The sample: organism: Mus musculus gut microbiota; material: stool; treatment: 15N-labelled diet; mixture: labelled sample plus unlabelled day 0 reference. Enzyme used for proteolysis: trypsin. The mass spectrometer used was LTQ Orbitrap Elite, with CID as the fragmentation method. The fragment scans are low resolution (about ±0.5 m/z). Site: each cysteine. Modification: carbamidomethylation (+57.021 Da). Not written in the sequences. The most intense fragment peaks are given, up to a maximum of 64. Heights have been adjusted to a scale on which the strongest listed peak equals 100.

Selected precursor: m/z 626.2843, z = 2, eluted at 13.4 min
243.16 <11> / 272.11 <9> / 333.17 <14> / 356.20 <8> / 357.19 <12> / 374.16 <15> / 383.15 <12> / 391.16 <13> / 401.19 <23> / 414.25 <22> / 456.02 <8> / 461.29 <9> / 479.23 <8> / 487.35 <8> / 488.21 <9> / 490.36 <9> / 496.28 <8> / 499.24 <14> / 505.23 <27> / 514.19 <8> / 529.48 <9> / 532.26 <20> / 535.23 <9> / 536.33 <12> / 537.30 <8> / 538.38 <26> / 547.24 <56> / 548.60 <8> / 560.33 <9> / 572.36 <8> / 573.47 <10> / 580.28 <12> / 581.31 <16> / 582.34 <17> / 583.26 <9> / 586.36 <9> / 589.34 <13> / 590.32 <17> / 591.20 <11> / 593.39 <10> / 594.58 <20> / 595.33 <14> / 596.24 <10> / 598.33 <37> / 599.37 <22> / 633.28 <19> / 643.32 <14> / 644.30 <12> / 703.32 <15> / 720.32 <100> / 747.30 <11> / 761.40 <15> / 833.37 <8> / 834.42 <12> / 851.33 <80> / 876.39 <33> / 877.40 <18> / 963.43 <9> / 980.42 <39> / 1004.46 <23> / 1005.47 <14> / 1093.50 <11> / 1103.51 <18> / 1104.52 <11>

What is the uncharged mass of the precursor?
By the relation M = (m/z − 1.00728) × 2, M is 1250.554 Da.

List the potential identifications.
SALEMSQNSER
How sure: 0.99

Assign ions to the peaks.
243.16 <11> ? / 272.11 <9> b3 / 333.17 <14> ? / 356.20 <8> ? / 357.19 <12> ? / 374.16 <15> y3-17 / 383.15 <12> b4-18 / 391.16 <13> y3 / 401.19 <23> b4 / 414.25 <22> ? / 456.02 <8> ? / 461.29 <9> ? / 479.23 <8> ? / 487.35 <8> ? / 488.21 <9> y4-17 / 490.36 <9> ? / 496.28 <8> ? / 499.24 <14> ? / 505.23 <27> y4 / 514.19 <8> b5-18 / 529.48 <9> ? / 532.26 <20> b5 / 535.23 <9> ? / 536.33 <12> ? / 537.30 <8> ? / 538.38 <26> ? / 547.24 <56> y9^2 / 548.60 <8> ? / 560.33 <9> ? / 572.36 <8> ? / 573.47 <10> ? / 580.28 <12> ? / 581.31 <16> ? / 582.34 <17> ? / 583.26 <9> ? / 586.36 <9> ? / 589.34 <13> ? / 590.32 <17> ? / 591.20 <11> ? / 593.39 <10> ? / 594.58 <20> ? / 595.33 <14> ? / 596.24 <10> ? / 598.33 <37> ? / 599.37 <22> ? / 633.28 <19> y5 / 643.32 <14> ? / 644.30 <12> ? / 703.32 <15> y6-17 / 720.32 <100> y6 / 747.30 <11> b7 / 761.40 <15> ? / 833.37 <8> ? / 834.42 <12> ? / 851.33 <80> y7 / 876.39 <33> ? / 877.40 <18> ? / 963.43 <9> ? / 980.42 <39> y8 / 1004.46 <23> ? / 1005.47 <14> ? / 1093.50 <11> y9 / 1103.51 <18> ? / 1104.52 <11> ?

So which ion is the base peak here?
m/z 720.32 corresponds to y6, i.e. the last 6 residues (SQNSER), charge 1+.

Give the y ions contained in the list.
y3, y4, y5, y6, y7, y8 and y9.